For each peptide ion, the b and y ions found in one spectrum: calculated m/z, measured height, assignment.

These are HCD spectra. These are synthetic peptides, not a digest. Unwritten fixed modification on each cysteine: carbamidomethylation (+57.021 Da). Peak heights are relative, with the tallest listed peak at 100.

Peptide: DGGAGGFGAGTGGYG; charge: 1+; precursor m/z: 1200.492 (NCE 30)
230.077	16	b3+
239.103	39	y2+
296.124	15	y3+
301.114	24	b4+
353.146	30	y4+
358.136	17	b5+
415.157	50	b6+
454.193	37	y5+
511.215	59	y6+
562.226	43	b7+
582.252	43	y7+
619.247	41	b8+
639.273	100	y8+
690.284	34	b9+
747.306	26	b10+
786.342	40	y9+
848.353	20	b11+
900.385	23	y11+

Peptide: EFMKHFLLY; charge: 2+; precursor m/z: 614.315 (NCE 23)
182.081	14	y1+
277.118	12	b2+
295.165	44	y2+
408.159	2	b3+
408.249	3	y3+
410.694	4	b6++
467.236	22	b7++
476.260	6	y7++
523.778	100	b8++
549.794	10	y8++
555.318	2	y4+
673.313	2	b5+
692.377	4	y5+
820.381	5	b6+
933.465	28	b7+
951.512	9	y7+
1046.549	5	b8+

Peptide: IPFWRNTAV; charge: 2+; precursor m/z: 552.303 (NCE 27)
118.086	2	y1+
189.123	2	y2+
211.144	7	b2+
358.213	2	b3+
447.235	3	y7++
458.245	4	b7++
493.764	7	b8++
495.761	100	y8++
560.315	4	y5+
746.394	13	y6+
893.463	25	y7+
915.484	1	b7+
986.521	2	b8+
990.516	20	y8+

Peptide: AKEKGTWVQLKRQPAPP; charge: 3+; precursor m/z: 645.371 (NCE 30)
200.139	33	b2+
329.182	25	b3+
397.238	8	y7++
457.277	8	b4+
514.780	17	b9++
615.346	17	b6+
635.369	17	b11++
665.373	100	y6+
739.417	42	y13++
793.468	42	y7+
801.425	17	b7+
803.465	33	y14++
867.986	50	y15++
900.494	33	b8+
906.552	17	y8+
1028.552	25	b9+
1034.611	25	y9+
1141.636	25	b10+

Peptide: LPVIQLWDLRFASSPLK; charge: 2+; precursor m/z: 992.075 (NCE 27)
310.213	50	b3+
357.250	100	y3+
664.439	50	b6+
935.533	50	y16++
1018.604	100	y9+
1319.711	50	y11+
1560.853	50	y13+
1626.900	50	b14+

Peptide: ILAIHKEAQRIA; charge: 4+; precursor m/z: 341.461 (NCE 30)
227.175	8	b2+
318.182	9	y8+++
355.877	5	y9+++
359.240	6	y3+
408.240	13	y7++
476.770	100	y8++
487.299	8	y4+
533.312	22	y9++
558.336	17	y5+
687.378	46	y6+
815.473	51	y7+
952.532	4	y8+